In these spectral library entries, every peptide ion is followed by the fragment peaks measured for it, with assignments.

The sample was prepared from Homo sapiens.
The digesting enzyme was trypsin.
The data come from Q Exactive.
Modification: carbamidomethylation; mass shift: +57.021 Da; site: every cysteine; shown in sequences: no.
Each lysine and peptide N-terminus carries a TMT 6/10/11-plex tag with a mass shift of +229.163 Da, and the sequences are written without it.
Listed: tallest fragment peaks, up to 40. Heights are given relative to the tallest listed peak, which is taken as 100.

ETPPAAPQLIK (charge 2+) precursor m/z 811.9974
110.071 13
115.086 4
138.054 5
141.102 5 internal PA-CO
169.097 7 internal PA
175.118 5
175.156 6
176.159 14
188.159 17
226.118 19 internal PQ
230.170 100 tag ion
240.133 6 internal PAA
248.180 30
250.118 4
266.149 8 internal PPA
309.191 6
331.217 20 a1
337.186 15 internal PPAA
339.202 13 internal PQL
359.212 46 b1
376.275 53 y1
416.232 10
432.265 17 a2
442.248 4 b2-H2O
460.259 29 b2
473.328 8
489.358 20 y2
513.288 6
602.442 18 y3
670.429 4
675.384 7
697.408 4 a5
725.404 9 b5
796.437 11 b6
827.553 29 y5
899.591 9
1022.553 4
1067.679 8
1163.731 5 y9
1164.732 13
Match confidence: high